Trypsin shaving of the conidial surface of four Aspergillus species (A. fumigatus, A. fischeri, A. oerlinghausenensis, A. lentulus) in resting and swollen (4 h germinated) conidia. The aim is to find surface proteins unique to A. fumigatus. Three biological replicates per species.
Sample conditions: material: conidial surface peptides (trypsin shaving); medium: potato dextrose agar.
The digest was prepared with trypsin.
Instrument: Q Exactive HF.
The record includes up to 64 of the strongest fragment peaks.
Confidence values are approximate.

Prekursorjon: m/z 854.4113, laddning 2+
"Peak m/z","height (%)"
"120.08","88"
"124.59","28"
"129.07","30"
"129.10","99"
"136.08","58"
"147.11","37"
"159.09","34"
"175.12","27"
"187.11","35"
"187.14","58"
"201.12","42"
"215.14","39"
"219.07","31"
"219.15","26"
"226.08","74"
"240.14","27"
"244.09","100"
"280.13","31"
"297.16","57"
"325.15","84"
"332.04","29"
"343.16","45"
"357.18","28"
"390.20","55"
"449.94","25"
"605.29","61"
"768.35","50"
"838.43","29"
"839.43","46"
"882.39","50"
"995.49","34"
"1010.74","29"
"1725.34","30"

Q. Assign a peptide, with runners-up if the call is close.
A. ENVEQLLNYSQNEK
P(correct): 0.99

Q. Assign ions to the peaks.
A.
129.10: y1-18
136.08: immonium Y
147.11: y1
226.08: b2-18
244.09: b2
325.15: b3-18
343.16: b3
357.18: int. VEQ
390.20: y3
605.29: y5
768.35: y6
882.39: y7
995.49: y8

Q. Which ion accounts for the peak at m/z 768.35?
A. Ion: y6. m/z: 768.35. Corresponds to the last 6 residues (YSQNEK), charge 1+.

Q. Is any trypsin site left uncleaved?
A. No missed cleavages.